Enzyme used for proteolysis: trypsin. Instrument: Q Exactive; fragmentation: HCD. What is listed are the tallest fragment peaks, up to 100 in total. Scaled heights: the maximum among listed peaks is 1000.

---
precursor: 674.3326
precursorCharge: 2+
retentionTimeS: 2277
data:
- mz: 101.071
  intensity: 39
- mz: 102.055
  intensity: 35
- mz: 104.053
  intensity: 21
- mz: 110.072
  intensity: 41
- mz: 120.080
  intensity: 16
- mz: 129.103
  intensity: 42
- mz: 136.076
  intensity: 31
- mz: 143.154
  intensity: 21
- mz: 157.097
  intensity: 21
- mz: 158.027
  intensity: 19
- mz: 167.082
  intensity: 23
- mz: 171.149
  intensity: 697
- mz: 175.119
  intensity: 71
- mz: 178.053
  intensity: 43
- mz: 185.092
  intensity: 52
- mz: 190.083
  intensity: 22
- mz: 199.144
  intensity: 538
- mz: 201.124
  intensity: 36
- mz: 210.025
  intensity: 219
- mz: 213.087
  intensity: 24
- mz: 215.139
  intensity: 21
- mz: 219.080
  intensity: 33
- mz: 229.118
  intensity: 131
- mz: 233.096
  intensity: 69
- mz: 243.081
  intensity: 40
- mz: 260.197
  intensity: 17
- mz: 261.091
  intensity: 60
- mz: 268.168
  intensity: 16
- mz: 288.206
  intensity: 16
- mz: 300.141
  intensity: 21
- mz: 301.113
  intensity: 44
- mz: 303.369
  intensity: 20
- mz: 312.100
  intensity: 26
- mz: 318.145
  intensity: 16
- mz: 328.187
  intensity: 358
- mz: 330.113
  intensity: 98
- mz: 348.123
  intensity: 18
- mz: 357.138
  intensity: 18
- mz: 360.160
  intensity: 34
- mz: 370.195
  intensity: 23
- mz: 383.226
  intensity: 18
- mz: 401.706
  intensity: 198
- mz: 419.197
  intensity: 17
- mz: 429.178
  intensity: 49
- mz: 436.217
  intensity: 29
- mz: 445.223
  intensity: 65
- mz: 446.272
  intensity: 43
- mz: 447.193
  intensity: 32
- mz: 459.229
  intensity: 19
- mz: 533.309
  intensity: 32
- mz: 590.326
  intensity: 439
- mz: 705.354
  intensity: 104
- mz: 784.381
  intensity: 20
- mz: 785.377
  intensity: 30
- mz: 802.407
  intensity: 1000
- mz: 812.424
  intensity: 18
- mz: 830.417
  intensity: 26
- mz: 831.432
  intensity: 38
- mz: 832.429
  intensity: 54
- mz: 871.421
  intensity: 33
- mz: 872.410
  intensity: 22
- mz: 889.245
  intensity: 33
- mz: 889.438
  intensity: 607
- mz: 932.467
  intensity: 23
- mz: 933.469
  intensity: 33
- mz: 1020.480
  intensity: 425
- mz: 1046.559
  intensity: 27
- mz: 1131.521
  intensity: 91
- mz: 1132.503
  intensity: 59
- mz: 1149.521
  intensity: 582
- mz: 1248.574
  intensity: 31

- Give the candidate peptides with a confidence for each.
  {"VVEMSPDGSGTLR": "99%"}

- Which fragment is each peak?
  102.06 = imm(E); 104.05 = imm(M); 157.10 = int. SP-CO; 167.08 = int. SP-H2O; 171.15 = a2; 175.12 = y1; 185.09 = int. SP; 199.14 = b2; 201.12 = int. VE-CO; 213.09 = int. PD; 215.14 = int. TL; 219.08 = int. MS; 229.12 = int. VE; 233.10 = int. EM-CO; 243.08 = int. EM-H2O; 261.09 = int. EM; 288.21 = y2; 328.19 = b3; 330.11 = int. EMS-H2O; 348.12 = int. EMS; 360.16 = int. VEM; 401.71 = y8^2; 436.22 = y9-H2O^2; 445.22 = y9^2; 446.27 = y4; 447.19 = int. VEMS; 459.23 = b4; 533.31 = y5; 590.33 = y6; 705.35 = y7; 785.38 = y8-NH3; 802.41 = y8; 871.42 = y9-H2O; 872.41 = y9-NH3; 889.44 = y9; 1020.48 = y10; 1131.52 = y11-H2O; 1132.50 = y11-NH3; 1149.52 = y11